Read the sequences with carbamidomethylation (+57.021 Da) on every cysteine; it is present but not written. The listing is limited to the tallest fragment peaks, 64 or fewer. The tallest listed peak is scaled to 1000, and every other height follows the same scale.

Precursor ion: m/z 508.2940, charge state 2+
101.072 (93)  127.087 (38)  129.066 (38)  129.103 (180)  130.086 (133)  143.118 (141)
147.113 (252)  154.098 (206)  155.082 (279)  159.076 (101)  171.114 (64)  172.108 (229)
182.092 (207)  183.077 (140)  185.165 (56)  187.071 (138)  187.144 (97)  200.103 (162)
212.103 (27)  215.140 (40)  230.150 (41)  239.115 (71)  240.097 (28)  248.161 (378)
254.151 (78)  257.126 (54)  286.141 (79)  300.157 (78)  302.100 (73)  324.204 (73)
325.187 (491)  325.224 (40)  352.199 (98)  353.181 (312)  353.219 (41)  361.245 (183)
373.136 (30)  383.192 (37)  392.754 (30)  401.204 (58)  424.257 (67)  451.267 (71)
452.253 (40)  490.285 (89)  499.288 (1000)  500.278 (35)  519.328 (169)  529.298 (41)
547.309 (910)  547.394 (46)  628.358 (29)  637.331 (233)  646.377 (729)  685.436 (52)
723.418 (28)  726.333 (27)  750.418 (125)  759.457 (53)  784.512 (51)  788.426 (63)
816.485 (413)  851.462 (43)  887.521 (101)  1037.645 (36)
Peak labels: 147.11 (y1+ +K), 248.16 (y2+ +T), 361.25 (y3+ +L), 490.29 (y4+ +E), 547.31 (y5+ +G), 646.38 (y6+ +V), 759.46 (y7+ +L), 816.49 (y8+ +G), 887.52 (y9+ +A), 200.10 (b2+ +QA), 257.13 (b3+ +G), 129.10 (y1-H2O+), 130.09 (y1-NH3+), 230.15 (y2-H2O+), 529.30 (y5-H2O+), 182.09 (b2-H2O+), 183.08 (b2-NH3+), 239.12 (b3-H2O+), 240.10 (b3-NH3+), 352.20 (b4-H2O+), 353.18 (b4-NH3+), 451.27 (b5-H2O+), 452.25 (b5-NH3+), 637.33 (b7-H2O+), 750.42 (b8-H2O+), 851.46 (b9-H2O+), 101.07 (a1+), 172.11 (a2+), 499.29 (parent-H2O++), 129.07 (int(AG)), 143.12 (int(GL-CO)), 159.08 (int(GE-CO)), 171.11 (int(GL)), 187.07 (int(GE)), 187.14 (int(LT-CO)), 215.14 (int(LT)), 286.14 (int(VGE)), 300.16 (int(GEL)), 401.20 (int(GELT))
Candidates:
1. QAGLVGELTK (very strong, 99%)
Modified residues: none
Theoretical neutral mass: 1014.5710 Da
Error: +2.4 ppm
Share of listed intensity explained: 78%
Order taken from the database: none

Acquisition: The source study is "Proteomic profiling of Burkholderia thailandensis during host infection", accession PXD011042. The study's record names Homo sapiens and Burkholderia thailandensis. The sample: extract: total lysate (input); fraction: gel band 9. The proteins had been digested by trypsin. For these measurements the instrument was Q Exactive.